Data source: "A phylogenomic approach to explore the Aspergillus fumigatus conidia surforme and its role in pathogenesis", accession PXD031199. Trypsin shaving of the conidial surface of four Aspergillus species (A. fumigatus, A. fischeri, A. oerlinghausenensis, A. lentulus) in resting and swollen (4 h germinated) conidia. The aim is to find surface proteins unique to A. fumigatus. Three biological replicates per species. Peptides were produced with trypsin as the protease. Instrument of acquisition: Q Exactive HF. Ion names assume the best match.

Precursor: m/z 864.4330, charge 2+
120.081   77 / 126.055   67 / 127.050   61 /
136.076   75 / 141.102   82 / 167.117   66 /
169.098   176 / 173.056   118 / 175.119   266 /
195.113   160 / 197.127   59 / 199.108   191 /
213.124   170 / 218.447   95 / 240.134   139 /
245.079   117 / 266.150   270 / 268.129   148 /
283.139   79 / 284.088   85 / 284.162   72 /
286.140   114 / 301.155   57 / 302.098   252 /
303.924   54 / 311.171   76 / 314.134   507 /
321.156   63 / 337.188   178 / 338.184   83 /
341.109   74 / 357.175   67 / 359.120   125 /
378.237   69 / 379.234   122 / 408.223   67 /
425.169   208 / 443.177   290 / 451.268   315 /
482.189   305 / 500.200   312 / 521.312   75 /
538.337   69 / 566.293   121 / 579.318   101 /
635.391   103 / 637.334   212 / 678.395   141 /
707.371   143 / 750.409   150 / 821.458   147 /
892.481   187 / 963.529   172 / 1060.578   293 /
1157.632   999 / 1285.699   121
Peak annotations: 175.119 (y1 +R) | 338.184 (y2 +Y) | 451.268 (y3 +I) | 566.293 (y4 +D) | 637.334 (y5 +A) | 750.409 (y6 +L) | 821.458 (y7 +A) | 892.481 (y8 +A) | 963.529 (y9 +A) | 1060.578 (y10 +P) | 1157.632 (y11 +P) | 579.318 (y11^2+) | 1285.699 (y13 +GA) | 199.108 (b2 +[+27.9949]-IG) | 314.134 (b3 +D) | 443.177 (b4 +E) | 500.200 (b5 +G) | 321.156 (y2-NH3) | 425.169 (b4-H2O) | 482.189 (b5-H2O) | 286.140 (a3) | 141.102 (int AP-CO) | 167.117 (int PP-CO) | 169.098 (int AP) | 173.056 (int GD) | 195.113 (int PP) | 240.134 (int PAA) | 245.079 (int DE) | 266.150 (int APP) | 284.088 (int GDE-H2O) | 302.098 (int GDE) | 311.171 (int PAAA) | 337.188 (int APPA) | 359.120 (int GDEG) | 408.223 (int PPAAA) | 521.312 (int PPAAAL) | 136.076 (imm(Y))
Peptide matches:
#1 [+27.9949]-IGDEGAPPAAALADIYR, 85%
#2 none of these, 15%
Modifications: formylation on the N-terminus; Mass error: -0.7 ppm; Matched intensity: 81%; Bonds covered: 15 of 16; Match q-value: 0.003; Protein match: SnoaL-like domain-containing protein (AFUA_4G09280, Q4WPH5); Location: 124-140; Precursor neutral mass: 1726.851 Da; Residues whose order the peaks leave open: I1-G2